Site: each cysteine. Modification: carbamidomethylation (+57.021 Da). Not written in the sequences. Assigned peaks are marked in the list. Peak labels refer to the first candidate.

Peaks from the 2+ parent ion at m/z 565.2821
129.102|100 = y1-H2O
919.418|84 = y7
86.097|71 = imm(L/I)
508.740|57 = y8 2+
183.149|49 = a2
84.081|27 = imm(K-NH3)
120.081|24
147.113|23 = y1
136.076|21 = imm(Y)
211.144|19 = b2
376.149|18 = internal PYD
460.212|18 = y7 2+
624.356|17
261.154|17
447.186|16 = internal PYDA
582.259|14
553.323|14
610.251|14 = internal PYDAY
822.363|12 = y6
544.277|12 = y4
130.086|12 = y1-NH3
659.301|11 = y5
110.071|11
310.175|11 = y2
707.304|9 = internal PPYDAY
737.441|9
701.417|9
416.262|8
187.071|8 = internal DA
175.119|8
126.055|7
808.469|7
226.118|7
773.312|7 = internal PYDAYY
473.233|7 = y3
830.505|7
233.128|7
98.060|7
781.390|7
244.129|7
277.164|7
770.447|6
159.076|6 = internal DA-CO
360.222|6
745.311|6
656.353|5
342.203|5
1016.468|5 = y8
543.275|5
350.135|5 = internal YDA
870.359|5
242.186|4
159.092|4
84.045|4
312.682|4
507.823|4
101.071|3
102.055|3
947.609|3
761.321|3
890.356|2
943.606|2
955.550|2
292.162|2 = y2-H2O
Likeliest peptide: LPPYDAYYK
How sure: 0.99
Modifications: none
Formula: C56H76N10O15
Share of listed intensity explained: 70%
Cleavages seen: 8 of 8
Observed mass: 1128.550 Da
Residues whose order the peaks leave open: none

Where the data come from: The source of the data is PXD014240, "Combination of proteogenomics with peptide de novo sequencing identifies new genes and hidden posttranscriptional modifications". Source species: Sordaria macrospora. Digestion of the proteins employed trypsin.